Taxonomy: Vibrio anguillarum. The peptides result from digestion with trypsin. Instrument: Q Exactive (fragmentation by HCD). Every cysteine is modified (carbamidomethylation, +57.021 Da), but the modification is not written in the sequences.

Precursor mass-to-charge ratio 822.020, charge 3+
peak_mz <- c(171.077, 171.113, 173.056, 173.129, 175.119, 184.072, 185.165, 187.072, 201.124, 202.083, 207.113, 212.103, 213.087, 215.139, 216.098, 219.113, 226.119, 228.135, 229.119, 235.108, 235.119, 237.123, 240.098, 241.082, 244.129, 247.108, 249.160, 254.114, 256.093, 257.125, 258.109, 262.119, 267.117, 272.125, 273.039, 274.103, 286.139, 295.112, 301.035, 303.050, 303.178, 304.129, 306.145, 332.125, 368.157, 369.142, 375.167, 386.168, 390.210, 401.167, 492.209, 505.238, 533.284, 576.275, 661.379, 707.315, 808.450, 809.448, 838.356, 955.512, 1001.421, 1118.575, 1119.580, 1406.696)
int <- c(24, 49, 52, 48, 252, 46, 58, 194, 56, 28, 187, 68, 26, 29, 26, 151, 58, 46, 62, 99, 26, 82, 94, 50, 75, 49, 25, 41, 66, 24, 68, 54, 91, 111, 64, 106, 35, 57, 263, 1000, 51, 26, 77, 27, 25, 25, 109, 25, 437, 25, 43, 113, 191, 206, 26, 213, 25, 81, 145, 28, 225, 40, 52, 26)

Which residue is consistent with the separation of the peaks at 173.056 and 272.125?
Observed difference: 99.069. Matching residue: valine (V). Residue mass: 99.068.

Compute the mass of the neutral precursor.
Take the m/z, subtract 1.00728, multiply what remains by 3, and you get 2463.038 Da.

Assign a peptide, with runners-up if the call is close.
DGVEEQQESFNSIYMMADSGAR (99%)

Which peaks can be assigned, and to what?
173.056 → b2
175.119 → y1
216.098 → internal-SGA
244.129 → a3
254.114 → b3-H2O
256.093 → internal-ADS-H2O
272.125 → b3
274.103 → internal-ADS
286.139 → internal-GVE
303.178 → y3
368.157 → internal-EQQ-H2O
386.168 → internal-EQQ
390.210 → y4
401.167 → b4
492.209 → y9-H2O 2+
505.238 → y5
576.275 → y6
707.315 → y7
838.356 → y8
1001.421 → y9

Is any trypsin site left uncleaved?
Missed sites: 0.